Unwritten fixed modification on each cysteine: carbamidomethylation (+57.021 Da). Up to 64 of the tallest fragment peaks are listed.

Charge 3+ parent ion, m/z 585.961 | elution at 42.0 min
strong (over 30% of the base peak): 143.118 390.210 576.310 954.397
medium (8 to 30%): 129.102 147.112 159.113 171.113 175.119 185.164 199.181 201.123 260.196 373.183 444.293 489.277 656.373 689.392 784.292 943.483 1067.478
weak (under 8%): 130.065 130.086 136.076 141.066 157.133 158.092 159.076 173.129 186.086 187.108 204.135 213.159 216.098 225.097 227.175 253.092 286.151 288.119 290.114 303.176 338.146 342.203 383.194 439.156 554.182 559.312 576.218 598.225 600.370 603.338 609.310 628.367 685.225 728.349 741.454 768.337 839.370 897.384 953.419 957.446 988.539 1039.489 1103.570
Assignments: {"143.118": "a(2)", "158.092": "y(1)-NH3", "159.113": "int SV-CO", "171.113": "b(2)", "173.129": "int IS-CO", "175.119": "y(1)", "187.108": "int SV", "199.181": "int II-CO", "201.123": "int IS", "216.098": "int SQ", "225.097": "int DH-CO", "227.175": "int II", "253.092": "int DH", "286.151": "y(2)-NH3", "303.176": "y(2)", "342.203": "int N(deam)II", "373.183": "y(3)-NH3", "390.210": "y(3)", "439.156": "int DHDA", "489.277": "y(4)", "576.310": "y(5)", "689.392": "y(6)", "768.337": "b(7)", "839.370": "b(8)", "954.397": "b(9)", "988.539": "y(9)", "1039.489": "a(10)", "1067.478": "b(10)", "1103.570": "y(10)"}
Best match: AVVMDHDAN(deam)IISVSQR
Match confidence: 0.99
Not ruled out: none
Calculated mass: 1754.8621 Da
Matched intensity: 72%
Cleavages seen: 11 of 15
Observed mass: 1754.861 Da
Stretches of unproven order: A1-V2, V3-H6

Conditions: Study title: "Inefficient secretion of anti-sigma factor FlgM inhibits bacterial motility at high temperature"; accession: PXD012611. The sample was sourced from Escherichia coli. The sample: run type: fraction series; material: cells; pool: peptides of all growth temperatures (37°C and 42°C); extract: high pH reversed-phase peptide fraction. Protein digestion was performed with trypsin. For these measurements the instrument was Q Exactive.